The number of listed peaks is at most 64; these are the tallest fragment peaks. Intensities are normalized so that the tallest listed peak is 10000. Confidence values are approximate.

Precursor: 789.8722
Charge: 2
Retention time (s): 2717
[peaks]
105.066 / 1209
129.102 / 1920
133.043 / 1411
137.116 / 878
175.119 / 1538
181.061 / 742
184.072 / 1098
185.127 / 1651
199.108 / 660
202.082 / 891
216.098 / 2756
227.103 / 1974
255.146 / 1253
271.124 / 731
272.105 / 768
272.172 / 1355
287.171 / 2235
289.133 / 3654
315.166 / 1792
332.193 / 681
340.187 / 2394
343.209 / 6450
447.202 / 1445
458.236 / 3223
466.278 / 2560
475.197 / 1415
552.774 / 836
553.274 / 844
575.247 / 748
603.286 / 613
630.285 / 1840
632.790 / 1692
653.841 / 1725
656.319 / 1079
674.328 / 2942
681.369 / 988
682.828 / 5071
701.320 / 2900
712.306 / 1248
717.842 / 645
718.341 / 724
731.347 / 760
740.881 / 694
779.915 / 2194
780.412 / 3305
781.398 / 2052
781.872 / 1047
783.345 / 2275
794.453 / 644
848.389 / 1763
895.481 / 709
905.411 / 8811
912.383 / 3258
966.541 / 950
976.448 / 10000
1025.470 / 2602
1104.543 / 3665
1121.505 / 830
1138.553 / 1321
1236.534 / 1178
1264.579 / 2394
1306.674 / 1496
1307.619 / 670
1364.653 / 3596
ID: GSGLC(+57.02)KAGFAGDDAPR
ID confidence: almost certain, 99%
Other contenders: none in contention
Modifications: carbamidomethylation on C5
Formula: C65H103N21O23S
Theoretical neutral mass: 1577.7256 Da
Precursor mass error: +2.7 ppm
Explained intensity: 56%
Fragment assignments:
* 175.119 = y1+
* 272.172 = y2+
* 343.209 = y3+
* 458.236 = y4+
* 630.285 = y6+
* 701.320 = y7+
* 848.389 = y8+
* 905.411 = y9+
* 976.448 = y10+
* 1104.543 = y11+
* 552.774 = y11++
* 1264.579 = y12+
* 632.790 = y12++
* 717.842 = y14++
* 202.082 = b3+
* 315.166 = b4+
* 475.197 = b5+
* 603.286 = b6+
* 674.328 = b7+
* 731.347 = b8+
* 1121.505 = b12+
* 1236.534 = b13+
* 255.146 = y2-NH3+
* 184.072 = b3-H2O+
* 656.319 = b7-H2O+
* 287.171 = a4+
* 447.202 = a5+
* 289.133 = C(+57.02)K internal
* 133.043 = Imm-C(cam)
* 553.274 = y11++ isotope
* 718.341 = y14++ isotope

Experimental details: The biological material was derived from Homo sapiens. Experimental condition: material: prostate tissue, FFPE radical prostatectomy; extract: whole cell protein extract, FASP digest; method: super-SILAC spike-in, SAX fractionation, Q Exactive. Ions fragmented via HCD.